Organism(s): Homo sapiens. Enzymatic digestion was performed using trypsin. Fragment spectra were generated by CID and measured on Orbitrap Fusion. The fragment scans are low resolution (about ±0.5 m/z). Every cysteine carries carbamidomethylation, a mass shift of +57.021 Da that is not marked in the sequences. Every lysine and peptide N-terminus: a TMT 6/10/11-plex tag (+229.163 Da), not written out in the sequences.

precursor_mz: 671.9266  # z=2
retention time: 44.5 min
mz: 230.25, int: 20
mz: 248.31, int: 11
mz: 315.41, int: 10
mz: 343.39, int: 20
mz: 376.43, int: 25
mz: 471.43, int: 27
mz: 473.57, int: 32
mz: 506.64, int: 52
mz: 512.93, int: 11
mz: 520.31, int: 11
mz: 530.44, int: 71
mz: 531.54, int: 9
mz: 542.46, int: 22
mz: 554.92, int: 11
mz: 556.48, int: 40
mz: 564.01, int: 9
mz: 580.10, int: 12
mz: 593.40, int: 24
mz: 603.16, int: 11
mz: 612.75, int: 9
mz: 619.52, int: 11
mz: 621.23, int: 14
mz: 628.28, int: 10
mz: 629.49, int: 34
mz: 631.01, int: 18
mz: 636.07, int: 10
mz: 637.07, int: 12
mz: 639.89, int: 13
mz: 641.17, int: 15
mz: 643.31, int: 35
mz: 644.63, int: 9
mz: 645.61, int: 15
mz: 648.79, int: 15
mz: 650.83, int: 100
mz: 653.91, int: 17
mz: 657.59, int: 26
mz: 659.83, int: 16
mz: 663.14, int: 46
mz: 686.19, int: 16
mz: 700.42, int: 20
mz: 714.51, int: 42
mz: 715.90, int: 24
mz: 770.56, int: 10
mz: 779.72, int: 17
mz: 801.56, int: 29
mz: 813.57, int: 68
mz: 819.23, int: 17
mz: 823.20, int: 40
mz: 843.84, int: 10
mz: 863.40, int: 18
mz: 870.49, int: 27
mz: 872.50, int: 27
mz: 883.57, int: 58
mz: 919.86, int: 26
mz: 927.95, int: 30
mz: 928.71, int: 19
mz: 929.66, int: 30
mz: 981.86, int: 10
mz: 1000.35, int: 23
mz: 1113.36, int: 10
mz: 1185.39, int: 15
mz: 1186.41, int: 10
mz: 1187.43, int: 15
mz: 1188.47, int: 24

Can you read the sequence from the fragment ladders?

Precursor (2+) at m/z 671.9266: neutral mass 1341.839 Da.

y ladder, starting at 19.018 for water plus a proton, read from the C-terminus:
y1 376.43: +357.41 = K(+229.16)
y2 473.57: +97.14 = P
y3 530.44: +56.87 = G
y4 629.49: +99.05 = V
y5 700.42: +70.93 = A
y6 801.56: +101.14 = T
y7 872.50: +70.94 = A
Gap from the last y ion to MH+: 470.35 = a gap that could be L/I + Q, after taking off the terminal +229.16

Reading the b ions from the N-terminus, with a proton (1.007) as the start:
b1 343.39: +342.38 = L/I with the terminal +229.16
b2 471.43: +128.04 = Q
b3 542.46: +71.03 = A
b4 643.31: +100.85 = T
b5 714.51: +71.20 = A
b6 813.57: +99.06 = V
b7 870.49: +56.92 = G
Remainder from the last b ion to MH+ minus water: 454.35 = a gap that could be K(+229.16) + P

Sequence matched: LQATAVGPK (theoretical mass 1341.839 Da). These steps cannot tell L from I.

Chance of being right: 99%
Ions assigned:
  315.41 a1 or y4^2+
  343.39 b1
  376.43 y1
  471.43 b2
  473.57 y2
  530.44 y3
  531.54 y3 isotope
  542.46 b3
  629.49 y4
  643.31 b4
  663.14 precursor-H2O^2+
  700.42 y5
  714.51 b5
  801.56 y6
  813.57 b6
  870.49 b7
  872.50 y7